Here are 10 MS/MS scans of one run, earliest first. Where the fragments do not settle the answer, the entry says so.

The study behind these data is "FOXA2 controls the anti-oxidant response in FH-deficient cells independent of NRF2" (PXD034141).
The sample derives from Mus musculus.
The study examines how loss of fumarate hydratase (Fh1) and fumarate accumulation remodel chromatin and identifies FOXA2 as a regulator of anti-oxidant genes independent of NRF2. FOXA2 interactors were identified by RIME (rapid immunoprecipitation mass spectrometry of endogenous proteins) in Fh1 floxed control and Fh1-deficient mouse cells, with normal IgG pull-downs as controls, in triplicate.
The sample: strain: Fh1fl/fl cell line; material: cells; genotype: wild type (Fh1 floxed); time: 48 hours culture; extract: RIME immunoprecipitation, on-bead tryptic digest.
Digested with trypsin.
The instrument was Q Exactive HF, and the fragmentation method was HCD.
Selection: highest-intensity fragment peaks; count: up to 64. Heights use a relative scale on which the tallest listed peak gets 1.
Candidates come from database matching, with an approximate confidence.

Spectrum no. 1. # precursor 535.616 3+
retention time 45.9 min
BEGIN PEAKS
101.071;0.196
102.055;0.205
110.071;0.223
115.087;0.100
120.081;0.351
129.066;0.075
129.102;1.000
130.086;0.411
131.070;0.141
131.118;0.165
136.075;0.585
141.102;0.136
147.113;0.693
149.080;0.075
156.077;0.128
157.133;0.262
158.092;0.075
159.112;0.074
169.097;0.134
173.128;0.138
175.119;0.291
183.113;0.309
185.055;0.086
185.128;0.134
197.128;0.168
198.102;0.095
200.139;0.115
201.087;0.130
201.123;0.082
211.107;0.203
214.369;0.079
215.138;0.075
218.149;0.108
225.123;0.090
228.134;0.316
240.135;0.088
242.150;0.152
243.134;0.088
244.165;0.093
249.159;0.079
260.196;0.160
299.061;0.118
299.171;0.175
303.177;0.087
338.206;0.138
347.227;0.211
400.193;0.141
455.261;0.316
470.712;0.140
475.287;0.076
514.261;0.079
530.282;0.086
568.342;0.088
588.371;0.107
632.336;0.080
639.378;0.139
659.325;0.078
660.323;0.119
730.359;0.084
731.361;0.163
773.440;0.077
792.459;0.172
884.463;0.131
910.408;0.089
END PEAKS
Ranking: no peptide assigned

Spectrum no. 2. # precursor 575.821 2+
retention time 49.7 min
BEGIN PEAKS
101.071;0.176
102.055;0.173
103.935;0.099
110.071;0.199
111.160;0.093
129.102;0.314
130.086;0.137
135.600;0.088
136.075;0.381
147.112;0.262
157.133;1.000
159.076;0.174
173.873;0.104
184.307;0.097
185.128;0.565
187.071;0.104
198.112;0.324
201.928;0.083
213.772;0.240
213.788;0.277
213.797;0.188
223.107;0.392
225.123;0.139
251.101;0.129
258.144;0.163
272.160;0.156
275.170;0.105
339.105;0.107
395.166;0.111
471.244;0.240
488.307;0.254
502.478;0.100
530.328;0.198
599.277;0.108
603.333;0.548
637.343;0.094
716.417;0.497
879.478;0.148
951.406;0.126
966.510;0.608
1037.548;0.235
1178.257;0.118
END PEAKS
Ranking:
* LASYLDK[Glutaryl]VK (90%)
Chemical formula: C53H87N11O17
Cleavages seen: 7 of 8
Order not fixed by the main ion series: K7-V8
Peak labels: y1-H2O = 129.10 | y1-NH3 = 130.09 | imm. Y = 136.08 | y1 = 147.11 | a2 = 157.13 | int(AS) = 159.08 | b2 = 185.13 | int(SY-CO) = 223.11 | int(SY) = 251.10 | b3 = 272.16 | int(LDK[Glutaryl]) = 471.24 | y3 = 488.31 | y4 = 603.33 | y5 = 716.42 | y6 = 879.48 | y7 = 966.51 | y8 = 1037.55

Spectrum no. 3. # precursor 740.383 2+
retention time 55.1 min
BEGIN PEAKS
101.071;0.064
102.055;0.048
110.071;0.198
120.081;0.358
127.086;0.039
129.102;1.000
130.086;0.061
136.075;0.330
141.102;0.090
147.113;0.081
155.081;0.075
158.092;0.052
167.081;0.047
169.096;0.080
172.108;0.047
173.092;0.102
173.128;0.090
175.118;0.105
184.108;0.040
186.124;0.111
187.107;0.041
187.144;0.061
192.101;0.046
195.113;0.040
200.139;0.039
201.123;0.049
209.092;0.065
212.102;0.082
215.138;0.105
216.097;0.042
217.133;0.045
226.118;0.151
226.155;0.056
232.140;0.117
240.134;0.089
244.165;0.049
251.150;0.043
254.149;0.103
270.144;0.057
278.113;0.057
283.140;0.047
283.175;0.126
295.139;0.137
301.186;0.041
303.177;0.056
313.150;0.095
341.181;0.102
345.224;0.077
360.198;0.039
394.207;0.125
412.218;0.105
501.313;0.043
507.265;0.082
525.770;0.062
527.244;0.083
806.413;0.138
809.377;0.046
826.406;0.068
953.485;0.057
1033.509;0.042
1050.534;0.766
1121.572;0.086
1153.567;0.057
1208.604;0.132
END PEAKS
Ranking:
* ATVSAPFGK[Glutaryl]FQGR (90%)
Chemical formula: C67H102N18O20
Cleavages seen: 10 of 12
Order not fixed by the main ion series: A1-T2, G8-K9
Peak labels: imm. Q = 101.07 | imm. F = 120.08 | b2-H2O = 155.08 | y1-NH3 = 158.09 | b2 = 173.09 | y1 = 175.12 | y2 = 232.14 | a3 = 244.17 | b3-H2O = 254.15 | b4-H2O = 341.18 | y3 = 360.20 | b5-H2O = 412.22 | y4 = 507.27 | y8²⁺ = 525.77 | y6 = 806.41 | y7 = 953.49 | y8-NH3 = 1033.51 | y8 = 1050.53 | y9 = 1121.57 | y10 = 1208.60

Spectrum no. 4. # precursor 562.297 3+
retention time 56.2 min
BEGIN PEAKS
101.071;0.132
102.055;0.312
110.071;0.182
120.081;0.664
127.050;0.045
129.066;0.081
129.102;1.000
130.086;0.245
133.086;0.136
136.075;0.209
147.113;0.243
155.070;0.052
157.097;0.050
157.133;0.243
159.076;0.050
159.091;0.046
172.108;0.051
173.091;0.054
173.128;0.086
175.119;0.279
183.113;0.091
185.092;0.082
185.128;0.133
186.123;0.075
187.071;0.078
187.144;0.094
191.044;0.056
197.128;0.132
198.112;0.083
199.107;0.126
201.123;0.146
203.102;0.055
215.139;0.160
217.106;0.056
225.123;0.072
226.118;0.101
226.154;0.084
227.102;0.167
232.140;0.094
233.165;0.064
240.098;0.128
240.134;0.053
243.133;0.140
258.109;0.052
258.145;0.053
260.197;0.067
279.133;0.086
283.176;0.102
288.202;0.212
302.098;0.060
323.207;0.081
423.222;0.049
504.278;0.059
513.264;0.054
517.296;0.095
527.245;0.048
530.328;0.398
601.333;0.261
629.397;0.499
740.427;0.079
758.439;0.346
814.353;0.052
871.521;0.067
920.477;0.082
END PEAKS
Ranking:
* ALEEANADLEVK[Glutaryl]IR (90%)
Chemical formula: C72H121N19O27
Cleavages seen: 7 of 13
Order not fixed by the main ion series: A1-L2, E3-D8
Peak labels: imm. E = 102.06 | a2 = 157.13 | y1 = 175.12 | b2 = 185.13 | y2 = 288.20 | y3 = 530.33 | y4 = 629.40 | y5-H2O = 740.43 | y5 = 758.44 | b8 = 814.35 | y6 = 871.52

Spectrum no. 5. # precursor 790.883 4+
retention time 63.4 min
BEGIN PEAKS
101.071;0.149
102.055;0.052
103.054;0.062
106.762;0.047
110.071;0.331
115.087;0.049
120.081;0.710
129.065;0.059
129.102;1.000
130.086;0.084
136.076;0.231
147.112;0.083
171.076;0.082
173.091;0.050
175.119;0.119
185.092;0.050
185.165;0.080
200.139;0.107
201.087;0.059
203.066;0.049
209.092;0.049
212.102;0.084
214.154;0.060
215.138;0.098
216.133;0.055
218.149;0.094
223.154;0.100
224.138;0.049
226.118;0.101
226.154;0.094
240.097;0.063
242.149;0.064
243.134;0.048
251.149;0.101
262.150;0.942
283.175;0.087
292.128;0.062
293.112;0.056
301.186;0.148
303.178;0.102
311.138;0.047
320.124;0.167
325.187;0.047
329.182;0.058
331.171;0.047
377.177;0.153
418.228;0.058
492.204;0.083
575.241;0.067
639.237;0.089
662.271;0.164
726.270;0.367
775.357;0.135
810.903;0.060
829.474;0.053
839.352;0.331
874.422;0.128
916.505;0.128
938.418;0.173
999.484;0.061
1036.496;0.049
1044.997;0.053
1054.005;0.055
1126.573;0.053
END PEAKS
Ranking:
* QIHEEEIRELQSQISDTSVVLSM[Oxidation]DN[Deamidated]SR (90%)
Chemical formula: C129H214N38O52S
Cleavages seen: 10 of 26
Order not fixed by the main ion series: Q1-I2, H3-Q13, I14-V19
Peak labels: a1 = 101.07 | imm. E = 102.06 | imm. H = 110.07 | y1 = 175.12 | a2 = 214.15 | b2-H2O = 224.14 | b2 = 242.15 | y2 = 262.15 | y5²⁺ = 320.12 | int(LQS) = 329.18 | y3 = 377.18 | y4 = 492.20 | y5-CH4SO = 575.24 | y5 = 639.24 | y6-CH4SO = 662.27 | y6 = 726.27 | y7-CH4SO = 775.36 | b13²⁺ = 810.90 | y7 = 839.35 | y8-CH4SO = 874.42 | y8 = 938.42 | b18-NH3²⁺ = 1054.01

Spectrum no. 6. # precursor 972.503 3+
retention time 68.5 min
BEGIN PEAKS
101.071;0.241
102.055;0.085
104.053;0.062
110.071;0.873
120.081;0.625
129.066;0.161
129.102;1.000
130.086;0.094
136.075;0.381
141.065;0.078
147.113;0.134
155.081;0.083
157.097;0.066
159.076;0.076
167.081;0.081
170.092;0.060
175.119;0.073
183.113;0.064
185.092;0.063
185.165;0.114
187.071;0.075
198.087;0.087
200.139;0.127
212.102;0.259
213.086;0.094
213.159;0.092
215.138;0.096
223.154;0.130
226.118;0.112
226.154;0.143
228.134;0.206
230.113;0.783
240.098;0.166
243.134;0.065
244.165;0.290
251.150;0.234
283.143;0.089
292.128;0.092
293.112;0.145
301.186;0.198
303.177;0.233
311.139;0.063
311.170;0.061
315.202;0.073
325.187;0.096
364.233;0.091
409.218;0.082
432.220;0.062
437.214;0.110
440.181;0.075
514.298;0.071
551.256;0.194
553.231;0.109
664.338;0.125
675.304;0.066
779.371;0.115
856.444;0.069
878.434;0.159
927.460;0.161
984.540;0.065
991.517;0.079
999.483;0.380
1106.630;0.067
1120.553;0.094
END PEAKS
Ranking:
* LGEHNIN[Deamidated]VLEGNEQFIDAANIIKHPK selected as M+1 (65%)
* LGEHNIN[Deamidated]VLEGN[Deamidated]EQFIDAANIIKHPK (15%)
* LGEHNIN[Deamidated]VLEGNEQ[Deamidated]FIDAANIIKHPK (10%)
Peak labels, taking the likeliest candidate: imm. Q = 101.07 | imm. E = 102.06 | imm. H = 110.07 | imm. F = 120.08 | y1-H2O = 129.10 | y1-NH3 = 130.09 | y1 = 147.11 | y2-H2O = 226.15 | y2 = 244.17 | a4 = 409.22 | b4 = 437.21 | b5 = 551.26 | b6 = 664.34 | b7 = 779.37 | b8 = 878.43 | b9 = 991.52 | y10 = 1106.63 | b10 = 1120.55

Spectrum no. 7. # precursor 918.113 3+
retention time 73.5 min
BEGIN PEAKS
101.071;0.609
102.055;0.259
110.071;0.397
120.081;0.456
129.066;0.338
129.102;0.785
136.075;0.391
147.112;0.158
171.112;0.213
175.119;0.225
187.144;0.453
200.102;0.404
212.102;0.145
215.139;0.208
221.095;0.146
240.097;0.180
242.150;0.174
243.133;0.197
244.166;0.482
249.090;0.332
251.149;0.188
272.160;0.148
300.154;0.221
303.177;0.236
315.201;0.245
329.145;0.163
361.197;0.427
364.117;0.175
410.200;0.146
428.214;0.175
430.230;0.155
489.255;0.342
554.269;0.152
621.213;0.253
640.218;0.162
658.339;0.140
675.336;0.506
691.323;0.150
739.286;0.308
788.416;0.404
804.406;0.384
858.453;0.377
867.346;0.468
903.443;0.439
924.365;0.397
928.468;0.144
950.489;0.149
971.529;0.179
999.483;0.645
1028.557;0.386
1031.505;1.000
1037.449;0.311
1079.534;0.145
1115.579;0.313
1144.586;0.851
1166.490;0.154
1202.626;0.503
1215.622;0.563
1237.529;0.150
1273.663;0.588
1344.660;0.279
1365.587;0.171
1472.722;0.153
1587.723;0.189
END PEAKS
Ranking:
* N[Deamidated]HEEEVQGLEAQIASSGLTVEVDAPK selected as M+1 (90%)
Chemical formula: C116H187N31O46
Cleavages seen: 18 of 25
Order not fixed by the main ion series: N1-E5, T19-V20, E21-V22
Peak labels: imm. Q = 101.07 | imm. E = 102.06 | imm. H = 110.07 | y1-H2O = 129.10 | y1 = 147.11 | y2 = 244.17 | int(IAS) = 272.16 | int(GLE) = 300.15 | y3 = 315.20 | int(EAQ) = 329.15 | int(QGLE) = 428.21 | y4 = 430.23 | b5 = 640.22 | y6 = 658.34 | b6 = 739.29 | y8 = 858.45 | b7 = 867.35 | b8 = 924.37 | y9 = 971.53 | y10 = 1028.56 | b9 = 1037.45 | b10 = 1166.49 | y12 = 1202.63 | b11 = 1237.53 | y13 = 1273.66 | b12 = 1365.59

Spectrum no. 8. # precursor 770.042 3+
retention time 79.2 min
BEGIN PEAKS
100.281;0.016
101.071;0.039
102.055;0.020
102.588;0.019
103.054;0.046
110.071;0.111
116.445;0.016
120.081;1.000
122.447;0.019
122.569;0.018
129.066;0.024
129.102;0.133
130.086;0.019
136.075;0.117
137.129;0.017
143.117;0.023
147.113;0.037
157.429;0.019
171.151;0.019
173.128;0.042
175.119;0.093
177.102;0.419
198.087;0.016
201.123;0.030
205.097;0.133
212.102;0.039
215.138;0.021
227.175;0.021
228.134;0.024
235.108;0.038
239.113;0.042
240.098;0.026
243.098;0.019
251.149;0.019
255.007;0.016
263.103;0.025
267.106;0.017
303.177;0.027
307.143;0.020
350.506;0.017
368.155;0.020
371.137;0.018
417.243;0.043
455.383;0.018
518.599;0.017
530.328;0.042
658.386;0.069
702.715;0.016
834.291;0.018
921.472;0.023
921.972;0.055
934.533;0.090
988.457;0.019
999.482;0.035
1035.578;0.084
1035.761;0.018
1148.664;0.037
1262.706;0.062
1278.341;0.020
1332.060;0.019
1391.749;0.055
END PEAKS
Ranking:
* GFFDPN[Deamidated]THENLTYLQLLQ[Deamidated]R (90%)
Chemical formula: C105H154N26O33
Cleavages seen: 11 of 18
Order not fixed by the main ion series: G1-F2, F3-D4, P5-H8, Y13-L14, L17-Q18
Peak labels: imm. Q = 101.07 | imm. E = 102.06 | imm. H = 110.07 | imm. F = 120.08 | imm. Y = 136.08 | y1 = 175.12 | a2 = 177.10 | b2 = 205.10 | int(LT) = 215.14 | int(LL) = 227.18 | int(NL) = 228.13 | int(FD-CO) = 235.11 | int(TH) = 239.11 | int(FD) = 263.10 | int(HE) = 267.11 | int(THE) = 368.16 | y3 = 417.24 | y4 = 530.33 | y5 = 658.39 | y15²⁺ = 921.47 | y7 = 934.53 | y8 = 1035.58 | y9 = 1148.66 | y10 = 1262.71 | y11 = 1391.75

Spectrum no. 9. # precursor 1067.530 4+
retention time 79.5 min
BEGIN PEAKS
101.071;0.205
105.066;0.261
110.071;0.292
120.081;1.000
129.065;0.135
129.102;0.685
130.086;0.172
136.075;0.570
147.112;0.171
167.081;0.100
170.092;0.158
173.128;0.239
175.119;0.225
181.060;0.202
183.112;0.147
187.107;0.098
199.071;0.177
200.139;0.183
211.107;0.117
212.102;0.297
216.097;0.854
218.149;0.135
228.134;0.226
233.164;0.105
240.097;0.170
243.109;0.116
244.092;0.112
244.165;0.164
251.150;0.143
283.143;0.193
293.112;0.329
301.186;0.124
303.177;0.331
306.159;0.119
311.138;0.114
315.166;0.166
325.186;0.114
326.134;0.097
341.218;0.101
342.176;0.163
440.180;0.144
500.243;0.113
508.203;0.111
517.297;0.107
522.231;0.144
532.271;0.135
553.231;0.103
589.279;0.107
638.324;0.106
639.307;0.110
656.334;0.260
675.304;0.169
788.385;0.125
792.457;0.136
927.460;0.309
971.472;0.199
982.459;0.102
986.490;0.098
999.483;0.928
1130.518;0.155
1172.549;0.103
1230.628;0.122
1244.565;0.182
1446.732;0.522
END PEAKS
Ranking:
* VNHSEEAGALSPTSAEVRKTITVAGSFTSNHTTQTPEWPK selected as M+1 (20%)
* TNVANFPGHSGPIT[Dehydrated]SIAFSENGYYLATAADDSSVKLWDLR (10%)
* TNVANFPGHS[Dehydrated]GPITSIAFSENGYYLATAADDSSVKLWDLR (5%)
* TNVANFPGHSGPITS[Dehydrated]IAFSENGYYLATAADDSSVKLWDLR (5%)
Peak labels, taking the likeliest candidate: imm. Q = 101.07 | imm. H = 110.07 | imm. F = 120.08 | y1-H2O = 129.10 | y1-NH3 = 130.09 | y1 = 147.11 | y2 = 244.17 | y5-H2O = 638.32 | y5-NH3 = 639.31 | y5 = 656.33 | y8 = 986.49

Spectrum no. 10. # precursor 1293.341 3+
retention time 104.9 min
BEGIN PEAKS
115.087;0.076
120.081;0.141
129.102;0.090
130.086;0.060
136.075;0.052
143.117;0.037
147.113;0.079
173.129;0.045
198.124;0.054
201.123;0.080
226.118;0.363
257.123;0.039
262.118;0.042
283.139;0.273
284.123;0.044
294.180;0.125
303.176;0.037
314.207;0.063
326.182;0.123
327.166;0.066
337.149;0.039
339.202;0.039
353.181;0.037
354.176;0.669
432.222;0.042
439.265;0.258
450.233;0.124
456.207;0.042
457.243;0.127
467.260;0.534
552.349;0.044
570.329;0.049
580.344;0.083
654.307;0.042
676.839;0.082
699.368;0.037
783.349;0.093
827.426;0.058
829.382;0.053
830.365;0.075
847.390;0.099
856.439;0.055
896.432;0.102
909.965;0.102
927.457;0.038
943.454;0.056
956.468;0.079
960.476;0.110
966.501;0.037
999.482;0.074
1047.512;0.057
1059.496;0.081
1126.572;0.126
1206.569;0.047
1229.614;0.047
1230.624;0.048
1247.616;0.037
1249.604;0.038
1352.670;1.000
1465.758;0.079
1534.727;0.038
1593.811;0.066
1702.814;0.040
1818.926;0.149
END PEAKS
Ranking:
* GIFNSN[Deamidated]GGVLSSIETGVSIIIPQGAIPEGIEQEIYFK (90%)
Chemical formula: C176H277N41O57
Cleavages seen: 19 of 36
Order not fixed by the main ion series: G1-N4, S5-V9, S12-I13, E14-G16, V17-I20, P22-Q23, G24-A25, P27-E28, G29-I30
Peak labels: imm. F = 120.08 | y1-H2O = 129.10 | y1-NH3 = 130.09 | imm. Y = 136.08 | a2 = 143.12 | y1 = 147.11 | int(LS-CO) = 173.13 | int(PQ-CO) = 198.12 | int(LS) = 201.12 | int(PQ) = 226.12 | int(QGA) = 257.12 | int(FN) = 262.12 | int(PQG) = 283.14 | int(PEG) = 284.12 | y2 = 294.18 | int(SII) = 314.21 | int(IPQ) = 339.20 | int(PQGA) = 354.18 | b4 = 432.22 | y3 = 457.24 | int(PQGAI) = 467.26 | y4 = 570.33 | int(PEGIEQ) = 654.31 | y11²⁺ = 676.84 | y5 = 699.37 | y6 = 827.43 | b9-H2O = 829.38 | b9-NH3 = 830.37 | b9 = 847.39 | y16²⁺ = 909.97 | b10-NH3 = 943.45 | y7 = 956.47 | b10 = 960.48 | y17²⁺ = 966.50 | b11 = 1047.51 | y9 = 1126.57 | b13-H2O = 1229.61 | b13-H2O iso1 = 1230.62 | b13 = 1247.62 | y11 = 1352.67 | y12 = 1465.76 | b16 = 1534.73 | y14 = 1593.81 | b18-H2O = 1702.81 | y16 = 1818.93